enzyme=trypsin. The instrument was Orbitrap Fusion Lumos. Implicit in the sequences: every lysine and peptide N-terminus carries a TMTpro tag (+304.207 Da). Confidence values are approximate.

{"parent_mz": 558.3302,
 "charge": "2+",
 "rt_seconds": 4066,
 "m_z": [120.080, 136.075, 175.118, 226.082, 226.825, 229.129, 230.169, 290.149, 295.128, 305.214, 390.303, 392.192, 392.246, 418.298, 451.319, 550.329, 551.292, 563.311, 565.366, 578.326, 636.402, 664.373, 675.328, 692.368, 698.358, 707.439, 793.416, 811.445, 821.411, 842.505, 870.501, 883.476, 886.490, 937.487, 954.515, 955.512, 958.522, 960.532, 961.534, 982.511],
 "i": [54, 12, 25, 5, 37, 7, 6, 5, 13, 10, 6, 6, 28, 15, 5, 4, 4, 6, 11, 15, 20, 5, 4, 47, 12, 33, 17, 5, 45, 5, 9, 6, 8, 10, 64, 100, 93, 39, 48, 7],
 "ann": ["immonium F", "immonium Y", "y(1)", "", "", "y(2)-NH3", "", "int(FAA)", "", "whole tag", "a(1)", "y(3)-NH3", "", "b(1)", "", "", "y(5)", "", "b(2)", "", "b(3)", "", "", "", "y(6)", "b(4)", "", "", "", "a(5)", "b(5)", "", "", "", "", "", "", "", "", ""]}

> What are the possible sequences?
LFAAYAR
ID confidence: 99%

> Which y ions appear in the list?
y1, y5 and y6.